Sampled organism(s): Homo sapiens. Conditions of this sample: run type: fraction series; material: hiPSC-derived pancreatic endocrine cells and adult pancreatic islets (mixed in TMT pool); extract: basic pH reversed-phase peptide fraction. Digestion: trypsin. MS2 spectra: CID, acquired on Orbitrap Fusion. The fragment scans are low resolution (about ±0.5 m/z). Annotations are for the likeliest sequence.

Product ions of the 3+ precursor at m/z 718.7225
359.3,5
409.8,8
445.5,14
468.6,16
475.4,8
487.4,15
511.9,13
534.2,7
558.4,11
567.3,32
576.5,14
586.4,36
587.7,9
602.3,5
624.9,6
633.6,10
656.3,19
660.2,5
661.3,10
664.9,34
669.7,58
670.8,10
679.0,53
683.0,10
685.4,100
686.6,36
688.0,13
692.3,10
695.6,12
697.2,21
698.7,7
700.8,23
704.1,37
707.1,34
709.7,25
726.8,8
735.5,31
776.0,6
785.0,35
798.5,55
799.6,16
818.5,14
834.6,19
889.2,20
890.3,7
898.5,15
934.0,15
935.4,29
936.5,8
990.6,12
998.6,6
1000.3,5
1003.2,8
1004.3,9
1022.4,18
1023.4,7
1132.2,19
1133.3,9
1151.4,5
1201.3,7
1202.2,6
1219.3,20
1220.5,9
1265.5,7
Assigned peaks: 359.3 [y3 +ALR], 487.4 [y4 +Q], 586.4 [y5 +V], 685.4 [y6 +V], 798.5 [y7 +I], 935.4 [y8 +H], 1022.4 [y9 +S], 511.9 [y9²⁺], 1151.4 [y10 +E], 576.5 [y10²⁺], 1265.5 [y11 +N], 633.6 [y11²⁺], 704.1 [b5], 889.2 [b7 +NA], 1003.2 [b8 +N], 1132.2 [b9 +E], 1219.3 [b10 +S], 679.0 [b11²⁺ +H], 735.5 [b12²⁺ +I], 785.0 [b13²⁺ +V], 834.6 [b14²⁺ +V], 898.5 [b15²⁺ +Q], 934.0 [b16²⁺ +A], 990.6 [b17²⁺ +L], 669.7 [b11-H2O²⁺], 686.6 [y6 iso1], 799.6 [y7 iso1], 890.3 [b7 iso1], 936.5 [y8 iso1], 1023.4 [y9 iso1], 1133.3 [b9 iso1], 1220.5 [b10 iso1]
Peptide: [TMT6plex]-SGTTQNANESHIVVQALR
Probability: 99%
Modifications: a TMT 6/10/11-plex tag on the N-terminus
Elemental formula: C87[13C]4H153N28[15N]O31
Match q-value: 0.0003
Protein's organism: Homo sapiens
Neutral mass: 2153.146 Da
Residues the ladder does not order: S1-Q5, N6-A7